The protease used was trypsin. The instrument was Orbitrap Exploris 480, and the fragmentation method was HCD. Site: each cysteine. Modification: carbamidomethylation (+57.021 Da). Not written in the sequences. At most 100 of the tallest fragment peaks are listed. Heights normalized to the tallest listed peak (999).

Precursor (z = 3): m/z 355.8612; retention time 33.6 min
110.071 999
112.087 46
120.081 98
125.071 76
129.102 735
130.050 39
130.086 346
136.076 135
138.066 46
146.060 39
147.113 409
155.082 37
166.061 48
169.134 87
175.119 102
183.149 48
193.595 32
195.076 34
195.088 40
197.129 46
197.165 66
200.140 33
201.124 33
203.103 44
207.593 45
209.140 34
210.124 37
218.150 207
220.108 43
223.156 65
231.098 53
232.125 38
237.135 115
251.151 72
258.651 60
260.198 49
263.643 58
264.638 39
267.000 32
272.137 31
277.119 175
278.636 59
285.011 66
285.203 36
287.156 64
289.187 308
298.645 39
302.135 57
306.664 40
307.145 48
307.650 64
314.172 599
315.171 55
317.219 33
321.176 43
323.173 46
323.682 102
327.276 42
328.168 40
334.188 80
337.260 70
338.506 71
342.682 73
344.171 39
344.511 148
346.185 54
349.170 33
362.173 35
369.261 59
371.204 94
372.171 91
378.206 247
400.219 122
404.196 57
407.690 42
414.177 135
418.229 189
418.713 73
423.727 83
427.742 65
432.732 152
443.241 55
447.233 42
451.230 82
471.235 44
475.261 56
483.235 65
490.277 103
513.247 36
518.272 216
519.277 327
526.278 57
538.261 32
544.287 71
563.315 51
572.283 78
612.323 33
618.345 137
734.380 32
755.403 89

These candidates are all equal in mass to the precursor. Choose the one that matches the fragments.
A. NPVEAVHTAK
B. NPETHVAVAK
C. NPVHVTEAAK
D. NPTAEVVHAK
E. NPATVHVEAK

Candidate C.

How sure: 99%
Matched peaks: 147.113 -> y1 | 218.150 -> y2 | 289.187 -> y3 | 418.229 -> y4 | 519.277 -> y5 | 618.345 -> y6 | 755.403 -> y7 | 378.206 -> y7(2+) | 427.742 -> y8(2+) | 129.102 -> y1-18 | 130.086 -> y1-17 | 200.140 -> y2-18 | 201.124 -> y2-17 | 400.219 -> y4-18 | 195.076 -> b2-17 | 451.230 -> b9-18(2+) | 302.135 -> TEA internal | 334.188 -> PVH internal | 110.071 -> imm. H